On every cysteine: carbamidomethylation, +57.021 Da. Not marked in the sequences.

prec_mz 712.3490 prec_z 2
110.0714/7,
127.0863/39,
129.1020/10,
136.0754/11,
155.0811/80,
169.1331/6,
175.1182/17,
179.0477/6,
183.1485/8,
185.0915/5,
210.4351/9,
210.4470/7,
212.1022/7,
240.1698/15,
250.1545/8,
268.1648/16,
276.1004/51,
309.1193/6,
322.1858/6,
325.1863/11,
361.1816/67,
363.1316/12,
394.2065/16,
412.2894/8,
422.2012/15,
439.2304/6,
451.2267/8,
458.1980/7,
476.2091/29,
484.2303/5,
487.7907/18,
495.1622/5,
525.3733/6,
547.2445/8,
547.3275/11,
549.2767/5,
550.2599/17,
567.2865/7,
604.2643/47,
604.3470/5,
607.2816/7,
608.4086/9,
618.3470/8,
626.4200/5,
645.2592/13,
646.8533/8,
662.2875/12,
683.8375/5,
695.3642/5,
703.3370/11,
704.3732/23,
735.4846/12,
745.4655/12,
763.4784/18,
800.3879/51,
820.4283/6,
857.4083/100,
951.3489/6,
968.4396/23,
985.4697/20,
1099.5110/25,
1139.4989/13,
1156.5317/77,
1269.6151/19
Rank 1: GPIGNQGPVGAN[Deamidated]GER
Confidence in the match: 0.99
Modifications: deamidation on N12; Formula: C58H94N20O22; Precursor error: -1.2 ppm; Matched intensity: 68%; Cleavages seen: 13 of 14; Protein: Collagen alpha-1(I) chain-like (LOC116295430, A0A6P8HUN6); Position in protein: 1083-1097; Measured neutral mass: 1422.683 Da
Peak labels:
  175.1182 y1
  361.1816 y3
  476.2091 y4
  547.2445 y5
  604.2643 y6
  703.3370 y7
  800.3879 y8
  857.4083 y9
  985.4697 y10
  1099.5110 y11
  550.2599 y11++
  1156.5317 y12
  1269.6151 y13
  683.8375 y14++
  155.0811 b2
  268.1648 b3
  325.1863 b4
  439.2304 b5
  567.2865 b6
  820.4283 b9
  458.1980 y4-H2O
  968.4396 y10-NH3
  484.2303 y10-H2O++
  1139.4989 y12-NH3
  250.1545 b3-H2O
  422.2012 b5-NH3
  549.2767 b6-H2O
  607.2816 b7-NH3
  127.0863 a2
  240.1698 a3

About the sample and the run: The sample was taken from Actinia fragacea. Sample details: extract: SDT buffer protein extract, trypsin digest. Peptides were produced with trypsin as the protease. The peptide ions were fragmented by HCD; the mass spectrometer was Q Exactive HF.